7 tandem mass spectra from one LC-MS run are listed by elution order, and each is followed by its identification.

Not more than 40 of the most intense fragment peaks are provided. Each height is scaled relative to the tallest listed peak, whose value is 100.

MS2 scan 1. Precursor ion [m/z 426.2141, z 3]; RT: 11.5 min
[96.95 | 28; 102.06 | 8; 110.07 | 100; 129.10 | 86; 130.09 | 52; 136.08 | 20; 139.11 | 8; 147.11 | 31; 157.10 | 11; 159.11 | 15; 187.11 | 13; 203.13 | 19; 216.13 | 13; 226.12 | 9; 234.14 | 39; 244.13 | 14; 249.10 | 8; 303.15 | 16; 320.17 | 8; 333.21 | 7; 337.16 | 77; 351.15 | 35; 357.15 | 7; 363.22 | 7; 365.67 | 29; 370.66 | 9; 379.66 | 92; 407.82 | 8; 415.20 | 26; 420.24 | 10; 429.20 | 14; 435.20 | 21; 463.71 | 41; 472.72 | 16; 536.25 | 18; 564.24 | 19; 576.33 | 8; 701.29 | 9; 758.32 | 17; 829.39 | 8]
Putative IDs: {"YRDEHGVSVSK": 0.99}
Bonds covered: 9 of 10 | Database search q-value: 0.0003
Fragment matches:
- 147.11: y1
- 234.14: y2
- 333.21: y3
- 420.24: y4
- 576.33: y6
- 320.17: b2
- 435.20: b3
- 564.24: b4
- 701.29: b5
- 351.15: b5^2+
- 758.32: b6
- 379.66: b6^2+
- 429.20: b7^2+
- 472.72: b8^2+
- 129.10: y1-18
- 130.09: y1-17
- 216.13: y2-18
- 303.15: b2-17
- 370.66: b6-18^2+
- 463.71: b8-18^2+
- 536.25: a4
- 157.10: int. GV
- 159.11: int. VS-28
- 187.11: int. VS
- 226.12: int. GVS-18
- 244.13: int. GVS
- 102.06: immonium E
- 110.07: immonium H
- 136.08: immonium Y

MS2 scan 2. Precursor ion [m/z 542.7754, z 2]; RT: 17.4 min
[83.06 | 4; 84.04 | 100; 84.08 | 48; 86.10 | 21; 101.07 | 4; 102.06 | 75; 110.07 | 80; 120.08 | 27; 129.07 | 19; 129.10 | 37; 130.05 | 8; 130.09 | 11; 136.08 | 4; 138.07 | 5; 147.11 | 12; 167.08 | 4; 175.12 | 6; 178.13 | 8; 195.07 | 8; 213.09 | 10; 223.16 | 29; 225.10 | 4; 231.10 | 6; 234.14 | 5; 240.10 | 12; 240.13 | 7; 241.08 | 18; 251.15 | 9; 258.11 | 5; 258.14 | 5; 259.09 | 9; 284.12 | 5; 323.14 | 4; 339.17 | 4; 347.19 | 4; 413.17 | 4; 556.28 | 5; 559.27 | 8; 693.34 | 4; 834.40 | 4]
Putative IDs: {"HIGAFPDAEK": 0.90}
Bonds covered: 3 of 9 | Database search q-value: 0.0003
Fragment matches:
- 147.11: y1
- 559.27: y5
- 834.40: y8
- 251.15: b2
- 129.10: y1-18
- 130.09: y1-17
- 258.14: y2-18
- 223.16: a2
- 284.12: int. PDA
- 413.17: int. PDAE
- 84.04: immonium E-18
- 84.08: immonium K-17
- 86.10: immonium L/I
- 102.06: immonium E
- 110.07: immonium H
- 120.08: immonium F

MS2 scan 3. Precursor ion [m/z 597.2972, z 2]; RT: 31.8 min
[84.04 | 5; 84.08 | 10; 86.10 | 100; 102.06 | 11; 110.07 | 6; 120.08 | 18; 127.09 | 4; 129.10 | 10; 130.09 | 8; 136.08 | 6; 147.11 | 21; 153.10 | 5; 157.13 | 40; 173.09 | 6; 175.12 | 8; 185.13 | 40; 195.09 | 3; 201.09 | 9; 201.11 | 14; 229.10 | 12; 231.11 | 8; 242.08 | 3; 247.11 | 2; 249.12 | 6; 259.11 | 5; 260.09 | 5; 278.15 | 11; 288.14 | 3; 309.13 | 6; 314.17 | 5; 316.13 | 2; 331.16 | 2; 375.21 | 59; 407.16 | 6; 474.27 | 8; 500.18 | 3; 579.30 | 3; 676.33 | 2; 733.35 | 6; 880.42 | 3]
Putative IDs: {"IAEFGSDVPMK": 0.99}
Bonds covered: 8 of 10 | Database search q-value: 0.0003
Fragment matches:
- 147.11: y1
- 278.15: y2
- 375.21: y3
- 474.27: y4
- 676.33: y6
- 733.35: y7
- 880.42: y8
- 185.13: b2
- 314.17: b3
- 129.10: y1-18
- 130.09: y1-17
- 157.13: a2
- 173.09: int. AE-28
- 201.09: int. AE
- 201.11: int. PM-28
- 229.10: int. PM
- 242.08: int. GSD-18
- 260.09: int. GSD
- 407.16: int. FGSD
- 84.04: immonium E-18
- 84.08: immonium K-17
- 86.10: immonium L/I
- 102.06: immonium E
- 120.08: immonium F

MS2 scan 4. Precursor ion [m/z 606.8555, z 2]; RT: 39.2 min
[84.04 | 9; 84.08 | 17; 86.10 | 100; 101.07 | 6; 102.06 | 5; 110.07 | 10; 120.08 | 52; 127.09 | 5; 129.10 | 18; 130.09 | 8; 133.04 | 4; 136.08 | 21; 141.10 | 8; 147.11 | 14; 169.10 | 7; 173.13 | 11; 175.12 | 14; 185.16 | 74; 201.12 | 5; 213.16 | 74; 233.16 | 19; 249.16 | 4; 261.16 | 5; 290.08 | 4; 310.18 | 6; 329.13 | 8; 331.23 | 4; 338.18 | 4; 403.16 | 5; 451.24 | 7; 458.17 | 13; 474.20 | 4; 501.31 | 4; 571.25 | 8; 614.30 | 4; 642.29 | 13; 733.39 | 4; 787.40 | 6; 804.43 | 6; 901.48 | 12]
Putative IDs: {"VLVPAC[Carbamidomethyl]ELAIK": 0.99}
Bonds covered: 6 of 10 | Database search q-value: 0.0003
Fragment matches:
- 147.11: y1
- 331.23: y3
- 733.39: y6
- 804.43: y7
- 901.48: y8
- 451.24: y8^2+
- 213.16: b2
- 129.10: y1-18
- 130.09: y1-17
- 787.40: y7-17
- 185.16: a2
- 141.10: int. PA-28
- 169.10: int. PA
- 290.08: int. C[Carbamidomethyl]E
- 329.13: int. PAC[Carbamidomethyl]
- 403.16: int. C[Carbamidomethyl]EL
- 458.17: int. PAC[Carbamidomethyl]E
- 474.20: int. AC[Carbamidomethyl]EL
- 571.25: int. PAC[Carbamidomethyl]EL
- 642.29: int. PAC[Carbamidomethyl]ELA
- 84.04: immonium E-18
- 84.08: immonium K-17
- 86.10: immonium L/I
- 102.06: immonium E
- 133.04: immonium C(cam)

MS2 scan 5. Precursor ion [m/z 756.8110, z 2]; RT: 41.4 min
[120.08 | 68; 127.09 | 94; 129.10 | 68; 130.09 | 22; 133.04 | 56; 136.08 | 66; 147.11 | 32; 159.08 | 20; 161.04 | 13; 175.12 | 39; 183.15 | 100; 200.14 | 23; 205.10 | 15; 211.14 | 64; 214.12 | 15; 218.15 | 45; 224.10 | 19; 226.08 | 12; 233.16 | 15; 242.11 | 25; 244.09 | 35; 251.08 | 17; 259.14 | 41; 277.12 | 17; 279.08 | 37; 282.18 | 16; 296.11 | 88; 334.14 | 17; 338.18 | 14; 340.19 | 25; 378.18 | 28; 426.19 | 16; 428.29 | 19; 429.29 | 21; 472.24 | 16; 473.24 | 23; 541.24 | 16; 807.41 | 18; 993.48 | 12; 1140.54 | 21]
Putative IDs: {"C[Carbamidomethyl]YDGSLFEYC[Carbamidomethyl]AK": 0.90}
Bonds covered: 4 of 11 | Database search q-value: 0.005
Fragment matches:
- 147.11: y1
- 218.15: y2
- 378.18: y3
- 541.24: y4
- 129.10: y1-18
- 130.09: y1-17
- 200.14: y2-18
- 133.04: a1
- 296.11: a2
- 120.08: immonium F
- 136.08: immonium Y

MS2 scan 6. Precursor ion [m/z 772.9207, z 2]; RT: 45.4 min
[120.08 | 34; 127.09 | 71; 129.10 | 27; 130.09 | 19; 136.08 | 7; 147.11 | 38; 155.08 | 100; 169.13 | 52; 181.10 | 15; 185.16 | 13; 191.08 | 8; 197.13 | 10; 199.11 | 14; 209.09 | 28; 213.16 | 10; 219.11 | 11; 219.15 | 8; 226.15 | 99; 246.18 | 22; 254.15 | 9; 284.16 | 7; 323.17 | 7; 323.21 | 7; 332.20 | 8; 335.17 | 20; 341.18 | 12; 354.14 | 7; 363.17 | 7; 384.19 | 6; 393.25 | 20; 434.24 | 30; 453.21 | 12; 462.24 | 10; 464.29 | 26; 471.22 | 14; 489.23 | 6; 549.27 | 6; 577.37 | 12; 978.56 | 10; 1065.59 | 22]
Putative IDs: {"EPGPVSGGSTVIAFVK": 0.90}
Bonds covered: 7 of 15 | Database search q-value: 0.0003
Fragment matches:
- 147.11: y1
- 246.18: y2
- 393.25: y3
- 464.29: y4
- 577.37: y5
- 978.56: y10
- 1065.59: y11
- 129.10: y1-18
- 130.09: y1-17
- 209.09: b2-18
- 363.17: b4-18
- 462.24: b5-18
- 549.27: b6-18
- 199.11: a2
- 254.15: int. GPV
- 284.16: int. PVS
- 332.20: int. IAF
- 341.18: int. GPVS
- 120.08: immonium F

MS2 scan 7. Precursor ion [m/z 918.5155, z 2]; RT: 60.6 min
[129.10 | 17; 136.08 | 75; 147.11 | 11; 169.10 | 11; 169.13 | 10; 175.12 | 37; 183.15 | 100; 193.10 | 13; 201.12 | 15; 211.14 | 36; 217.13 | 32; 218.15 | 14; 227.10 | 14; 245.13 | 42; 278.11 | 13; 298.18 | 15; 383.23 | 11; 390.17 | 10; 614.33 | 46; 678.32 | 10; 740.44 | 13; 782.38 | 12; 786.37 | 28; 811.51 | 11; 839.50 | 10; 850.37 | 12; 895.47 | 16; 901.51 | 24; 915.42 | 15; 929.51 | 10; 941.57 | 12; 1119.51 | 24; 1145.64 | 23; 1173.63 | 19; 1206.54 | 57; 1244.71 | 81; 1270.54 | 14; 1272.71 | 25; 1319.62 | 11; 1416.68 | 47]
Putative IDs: {"APEYLAHIPSVVELVAK": 0.90}
Bonds covered: 5 of 16 | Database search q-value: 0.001
Fragment matches:
- 147.11: y1
- 218.15: y2
- 941.57: y9
- 169.10: b2
- 782.38: b7
- 895.47: b8
- 129.10: y1-18
- 201.12: y2-17
- 136.08: immonium Y

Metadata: Peptides were generated by digestion with trypsin. Fragmentation was done with HCD.